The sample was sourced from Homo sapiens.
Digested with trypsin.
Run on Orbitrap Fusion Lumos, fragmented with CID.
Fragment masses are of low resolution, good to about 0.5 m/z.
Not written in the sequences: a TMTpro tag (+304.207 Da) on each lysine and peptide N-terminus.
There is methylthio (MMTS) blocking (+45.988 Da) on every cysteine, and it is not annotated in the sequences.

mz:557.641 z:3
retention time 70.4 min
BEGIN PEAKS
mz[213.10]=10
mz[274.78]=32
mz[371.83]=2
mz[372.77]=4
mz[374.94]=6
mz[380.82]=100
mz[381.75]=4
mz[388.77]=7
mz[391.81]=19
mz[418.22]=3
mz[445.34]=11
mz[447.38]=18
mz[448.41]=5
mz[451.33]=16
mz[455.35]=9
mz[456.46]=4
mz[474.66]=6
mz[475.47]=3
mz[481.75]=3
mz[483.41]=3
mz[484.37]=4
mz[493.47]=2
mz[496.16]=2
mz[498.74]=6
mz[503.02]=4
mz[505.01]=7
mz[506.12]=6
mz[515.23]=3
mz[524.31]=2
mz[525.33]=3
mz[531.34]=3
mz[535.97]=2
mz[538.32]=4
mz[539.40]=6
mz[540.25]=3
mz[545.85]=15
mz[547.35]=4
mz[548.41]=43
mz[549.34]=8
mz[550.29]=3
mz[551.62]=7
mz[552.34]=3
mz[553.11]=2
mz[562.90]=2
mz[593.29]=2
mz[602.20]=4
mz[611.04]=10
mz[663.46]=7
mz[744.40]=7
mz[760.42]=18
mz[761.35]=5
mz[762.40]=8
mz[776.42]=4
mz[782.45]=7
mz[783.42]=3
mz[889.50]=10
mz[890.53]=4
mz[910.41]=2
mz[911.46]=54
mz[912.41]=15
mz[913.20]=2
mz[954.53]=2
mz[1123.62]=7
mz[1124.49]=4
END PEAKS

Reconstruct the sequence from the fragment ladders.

In neutral form, the 3+ precursor at m/z 557.641 has a mass of 1669.901 Da.

y series, read from the C-terminus, beginning at water plus a proton (19.018):
y1 451.33: +432.31 = K(+304.21)
y2 548.41: +97.08 = P
y3 663.46: +115.05 = D
y4 760.42: +96.96 = P
From the final y ion to the whole peptide (MH+): 910.49 = a stretch that the mass alone does not identify

b ions in order from the N-terminus, measured from a proton (1.007):
b1 418.22: +417.21 = L/I with the terminal +304.21
b 762.40: +344.18 = a stretch that the mass alone does not identify
b 911.46: +149.06 = C(+45.99)
b 1123.62: +212.16 = a gap that may be D + P, or L/I + V (this step gives no order)
What is left from the last b ion to MH+ less water: 529.28 = a gap that may be K(+304.21) + P (this step gives no order)

That gives L[344.18 Da]CPDPK; these steps do not settle the rest. Each L may be isoleucine.

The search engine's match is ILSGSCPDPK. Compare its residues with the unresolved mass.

LSGS accounts for the 344.18 gap (calc. 344.170).
The peptide's calculated mass is 1669.903 Da.

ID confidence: 99%
Annotation: 451.33 -> y1, 548.41 -> y2, 274.78 -> y2 2+, 663.46 -> y3, 760.42 -> y4, 380.82 -> y4 2+, 455.35 -> y5 2+, 498.74 -> y6 2+, 418.22 -> b1, 762.40 -> b5, 911.46 -> b6, 1123.62 -> b8, 611.04 -> b9 2+, 447.38 -> b6-H2O 2+, 549.34 -> y2 M+1, 761.35 -> y4 M+1, 912.41 -> b6 M+1, 1124.49 -> b8 M+1